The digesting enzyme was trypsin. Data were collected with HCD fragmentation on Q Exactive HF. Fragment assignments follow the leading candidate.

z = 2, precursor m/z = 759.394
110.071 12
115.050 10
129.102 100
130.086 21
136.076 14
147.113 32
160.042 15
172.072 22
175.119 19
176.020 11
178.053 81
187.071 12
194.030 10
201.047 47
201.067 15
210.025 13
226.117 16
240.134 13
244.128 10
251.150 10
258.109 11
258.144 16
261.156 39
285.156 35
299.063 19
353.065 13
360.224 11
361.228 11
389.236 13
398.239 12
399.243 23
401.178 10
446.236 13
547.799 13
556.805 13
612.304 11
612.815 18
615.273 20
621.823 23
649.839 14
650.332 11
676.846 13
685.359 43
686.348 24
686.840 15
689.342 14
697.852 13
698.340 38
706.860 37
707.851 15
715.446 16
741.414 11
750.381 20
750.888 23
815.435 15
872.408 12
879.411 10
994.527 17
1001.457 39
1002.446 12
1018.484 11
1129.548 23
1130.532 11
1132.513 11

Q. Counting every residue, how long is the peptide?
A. It contains 13 residues.

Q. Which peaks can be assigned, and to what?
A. 147.113 = y1; 389.236 = y3; 401.178 = b3; 615.273 = b5; 872.408 = b8; 1001.457 = b9; 1129.548 = b10; 621.823 = b11²⁺; 686.348 = b12²⁺; 129.102 = y1-H2O; 130.086 = y1-NH3; 258.144 = y2-H2O; 612.815 = b11-H2O²⁺; 750.381 = precursor-H2O²⁺; 750.888 = precursor-NH3²⁺

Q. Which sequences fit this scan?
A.
- REDVDSGLEKLEK | high

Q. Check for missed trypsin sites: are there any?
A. It contains 2, located after R1 and K10.

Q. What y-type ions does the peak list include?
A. y1 and y3.

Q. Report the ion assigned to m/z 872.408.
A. At m/z 872.408 the ion is b8, which denotes the first 8 residues (REDVDSGL), charge 1+.

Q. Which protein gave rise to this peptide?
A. Uncharacterized protein (GEV33_008136, A0A8J6LB50), residues 127 to 139 (not unique: other genes encoding it, 2).